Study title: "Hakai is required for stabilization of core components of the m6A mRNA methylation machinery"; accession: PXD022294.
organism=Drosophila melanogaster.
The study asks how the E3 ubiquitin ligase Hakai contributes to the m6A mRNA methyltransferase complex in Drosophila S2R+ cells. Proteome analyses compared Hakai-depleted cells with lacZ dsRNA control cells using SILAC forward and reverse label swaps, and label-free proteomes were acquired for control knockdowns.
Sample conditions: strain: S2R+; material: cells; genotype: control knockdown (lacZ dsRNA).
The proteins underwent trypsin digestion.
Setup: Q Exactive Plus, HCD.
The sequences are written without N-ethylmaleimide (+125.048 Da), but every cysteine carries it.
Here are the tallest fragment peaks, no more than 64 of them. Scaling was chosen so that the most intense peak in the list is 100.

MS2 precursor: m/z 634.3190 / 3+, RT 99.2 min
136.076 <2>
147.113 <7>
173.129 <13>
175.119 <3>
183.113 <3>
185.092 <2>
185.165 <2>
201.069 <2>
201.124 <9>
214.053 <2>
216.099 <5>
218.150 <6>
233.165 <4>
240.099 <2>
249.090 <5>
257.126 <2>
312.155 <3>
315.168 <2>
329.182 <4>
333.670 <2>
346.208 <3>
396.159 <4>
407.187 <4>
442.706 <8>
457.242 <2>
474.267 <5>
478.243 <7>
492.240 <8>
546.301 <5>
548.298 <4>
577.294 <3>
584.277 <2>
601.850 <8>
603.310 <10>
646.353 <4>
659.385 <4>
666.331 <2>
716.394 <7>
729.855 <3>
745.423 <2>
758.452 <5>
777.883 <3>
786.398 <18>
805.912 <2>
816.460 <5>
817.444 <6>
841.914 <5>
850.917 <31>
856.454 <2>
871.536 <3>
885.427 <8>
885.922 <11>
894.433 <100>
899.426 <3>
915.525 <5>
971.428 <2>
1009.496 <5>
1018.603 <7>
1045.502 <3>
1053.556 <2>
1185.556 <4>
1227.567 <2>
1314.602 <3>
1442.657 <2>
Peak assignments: y1 = 147.113 | y2 = 218.150 | y3 = 346.208 | y4 = 474.267 | y5 = 603.310 | y6 = 716.394 | y7 = 817.444 | y8 = 1045.502 | y11^2 = 729.855 | y12^2 = 786.398 | y13^2 = 850.917 | y14^2 = 894.433 | b2 = 201.124 | b7 = 856.454 | b9 = 1185.556 | y3-NH3 = 329.182 | y4-NH3 = 457.242 | y12-NH3^2 = 777.883 | y13-H2O^2 = 841.914 | y14-H2O^2 = 885.427 | y14-NH3^2 = 885.922 | b2-H2O = 183.113 | b3-H2O = 312.155 | b9-H2O^2 = 584.277 | a2 = 173.129 | internal QQ = 257.126
Rank 1: ISELREQCTLEQQAK, secure
Modifications: only the fixed ones
Theoretical neutral mass: 1899.9360 Da
Error: -0.4 ppm
Explained intensity: 65%
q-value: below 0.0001
Species: Drosophila melanogaster
Precursor neutral mass: 1899.935 Da